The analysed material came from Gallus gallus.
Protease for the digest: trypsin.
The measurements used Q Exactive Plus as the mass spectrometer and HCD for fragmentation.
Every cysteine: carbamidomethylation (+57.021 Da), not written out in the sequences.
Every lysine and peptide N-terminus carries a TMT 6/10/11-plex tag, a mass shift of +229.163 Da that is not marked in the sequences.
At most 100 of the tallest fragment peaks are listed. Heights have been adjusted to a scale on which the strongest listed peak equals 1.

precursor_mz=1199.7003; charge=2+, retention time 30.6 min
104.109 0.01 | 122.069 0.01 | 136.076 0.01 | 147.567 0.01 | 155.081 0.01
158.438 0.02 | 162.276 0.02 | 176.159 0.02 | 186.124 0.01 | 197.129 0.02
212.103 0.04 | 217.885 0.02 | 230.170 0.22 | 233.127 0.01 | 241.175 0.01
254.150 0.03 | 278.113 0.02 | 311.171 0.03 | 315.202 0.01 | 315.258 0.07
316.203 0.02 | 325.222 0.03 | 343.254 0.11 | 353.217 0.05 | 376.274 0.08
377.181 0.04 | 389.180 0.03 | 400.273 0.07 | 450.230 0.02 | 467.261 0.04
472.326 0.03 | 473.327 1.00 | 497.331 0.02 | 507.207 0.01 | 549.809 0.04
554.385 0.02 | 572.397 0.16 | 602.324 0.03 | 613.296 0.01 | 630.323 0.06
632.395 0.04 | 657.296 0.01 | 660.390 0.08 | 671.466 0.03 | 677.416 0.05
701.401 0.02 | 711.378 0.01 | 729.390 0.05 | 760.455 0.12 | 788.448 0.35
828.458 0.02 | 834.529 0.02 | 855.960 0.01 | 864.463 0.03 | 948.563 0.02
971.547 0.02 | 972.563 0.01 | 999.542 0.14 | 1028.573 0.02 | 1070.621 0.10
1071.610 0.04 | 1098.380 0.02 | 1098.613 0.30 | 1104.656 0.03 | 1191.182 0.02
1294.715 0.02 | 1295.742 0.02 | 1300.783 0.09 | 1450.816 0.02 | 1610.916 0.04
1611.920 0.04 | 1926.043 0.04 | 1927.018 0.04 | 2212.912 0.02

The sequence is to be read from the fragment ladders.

A precursor at m/z 1199.7003 with charge 2+ means a neutral mass of 2397.386 Da.

y fragments, read from the C-terminus, starting with one water and one proton (19.018):
y1 376.274: +357.256 = K(+229.16)
y2 473.327: +97.053 = P
y3 572.397: +99.070 = V
y4 671.466: +99.069 = V
y5 834.529: +163.063 = Y
y6 948.563: +114.034 = N
y(n) 1104.656: +156.093 = a gap, perhaps R, or G + V
y(n) 1300.783: +196.127 = a gap, perhaps P + V
Gap from the last y ion to MH+: 1097.61 = residues not identified by this step

b ions: N-terminus first, starting mass one proton (1.007):
b1 343.254: +342.247 = L/I with the terminal +229.16
b2 400.273: +57.019 = G
b3 497.331: +97.058 = P
b4 660.390: +163.059 = Y
b5 788.448: +128.058 = Q
b7 999.542: +211.094 = a gap, perhaps N + P
b8 1098.613: +99.071 = V
b10 1294.715: +196.102 = a gap, perhaps P + V
b(n) 1450.816: +156.101 = a gap, perhaps R, or G + V
b(n) 1926.043: +475.227 = residues not identified by this step
From the last b ion to the whole peptide (MH+ - H2O): 454.34 = residues not identified by this step

Sequence with mass gaps: LGPYQ(211.094 Da)V(196.102 Da)(156.101 Da)NYVVPK. Read L as L or I.

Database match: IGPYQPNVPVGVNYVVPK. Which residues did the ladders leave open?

211.094: PN, 211.096 by calculation
196.102: PV, 196.121 by calculation
156.101: GV, 156.090 by calculation
Whole peptide: calculated 2397.383 Da, measured 2397.386.

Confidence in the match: very high, 99%
Peak labels:
y1 376.274
y2 473.327
y3 572.397
y4 671.466
y5 834.529
y6 948.563
y8 1104.656
y10 1300.783
y13 1610.916
y17++ 1028.573
b1 343.254
b2 400.273
b3 497.331
b4 660.390
b5 788.448
b7 999.542
b8 1098.613
b10 1294.715
b12 1450.816
b16 1926.043
y3-H2O 554.385
a1 315.258
a4 632.395
a5 760.455
a7 971.547
a8 1070.621
precursor-NH3++ 1191.182
int(GP) 155.081
int(VP) 197.129
int(PN) 212.103
int(PVG) 254.150
int(NY) 278.113
int(PNV) 311.171
int(VPVG) 353.217
int(VNY) 377.181
int(PYQ) 389.180
int(PVGVN) 467.261
int(PVGVNY) 630.323
imm(Y) 136.076
tag ion 230.170
y13 13C 1611.920